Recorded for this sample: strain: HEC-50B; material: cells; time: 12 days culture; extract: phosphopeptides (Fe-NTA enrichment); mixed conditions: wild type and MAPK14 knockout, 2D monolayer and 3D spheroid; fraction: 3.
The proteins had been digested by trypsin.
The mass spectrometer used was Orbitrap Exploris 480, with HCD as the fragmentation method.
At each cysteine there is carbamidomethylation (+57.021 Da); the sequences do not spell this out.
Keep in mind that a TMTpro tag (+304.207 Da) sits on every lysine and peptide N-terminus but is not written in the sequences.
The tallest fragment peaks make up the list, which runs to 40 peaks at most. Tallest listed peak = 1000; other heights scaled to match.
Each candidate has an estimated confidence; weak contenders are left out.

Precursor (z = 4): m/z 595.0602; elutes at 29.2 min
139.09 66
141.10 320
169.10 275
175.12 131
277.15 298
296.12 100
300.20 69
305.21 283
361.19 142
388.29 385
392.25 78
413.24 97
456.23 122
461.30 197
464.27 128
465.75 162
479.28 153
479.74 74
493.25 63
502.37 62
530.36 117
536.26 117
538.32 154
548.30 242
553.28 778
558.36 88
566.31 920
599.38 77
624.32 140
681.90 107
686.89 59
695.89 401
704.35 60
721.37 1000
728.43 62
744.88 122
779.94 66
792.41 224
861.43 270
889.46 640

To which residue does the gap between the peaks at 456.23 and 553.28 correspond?
For a gap of 97.05, the match is proline (P), with residue mass 97.05.

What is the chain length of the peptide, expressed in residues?
Its length is 17 residues.

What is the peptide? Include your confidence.
SSSPES(+79.97)PKPAPAPGSHR
Certainty: 0.95
Also possible: none close

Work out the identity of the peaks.
175.12,y1 +R
456.23,y4 +GSH
553.28,y5 +P
277.15,y5++
624.32,y6 +A
721.37,y7 +P
361.19,y7++
889.46,y9 +PA
392.25,b1 +S
479.28,b2 +S
566.31,b3 +S
792.41,b5 +PE
744.88,b8++ +S(+79.97)PK
536.26,y5-NH3
704.35,y7-NH3
548.30,b3-H2O
861.43,b6-H3PO4
695.89,b8-H3PO4++
779.94,b10-H3PO4++
538.32,a3
141.10,int. PA-CO
169.10,int. PA
502.37,int. PK-CO
530.36,int. PK
305.21,intact tag

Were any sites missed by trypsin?
No missed cleavages.